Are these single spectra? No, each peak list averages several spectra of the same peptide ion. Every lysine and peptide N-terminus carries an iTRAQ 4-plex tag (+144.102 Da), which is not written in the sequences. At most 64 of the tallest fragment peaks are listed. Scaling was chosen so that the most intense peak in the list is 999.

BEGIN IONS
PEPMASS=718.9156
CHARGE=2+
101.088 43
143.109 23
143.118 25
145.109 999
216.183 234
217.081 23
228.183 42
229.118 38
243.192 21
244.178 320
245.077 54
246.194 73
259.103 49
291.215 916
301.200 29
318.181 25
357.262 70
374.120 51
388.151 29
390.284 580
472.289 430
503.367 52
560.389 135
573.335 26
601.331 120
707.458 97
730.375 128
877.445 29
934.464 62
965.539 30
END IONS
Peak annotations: y1 +K 291.215 | y2 +V 390.284 | y3 +I 503.367 | y4 +G 560.389 | y5 +F 707.458 | y7 +EE 965.539 | b1 +V 244.178 | b2 +L 357.262 | b3 +D 472.289 | b4 +E 601.331 | b5 +E 730.375 | b6 +F 877.445 | b7 +G 934.464 | a1 216.183 | a4 573.335 | DE-CO internal 217.081 | LD internal 229.118 | DE internal 245.077 | FGI internal 318.181 | DEE internal 374.120 | cleaved tag 145.109
Peptide call: VLDEEFGIVK, probability 99%
Mods: only the fixed ones; Elemental formula: C61[13C]6H109N13[15N]2O19; Backbone bonds with an ion: 9 of 9; Taxon: Arabidopsis thaliana; Order taken from the database: none

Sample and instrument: Species sampled: Arabidopsis thaliana. Precursor fragmentation: HCD.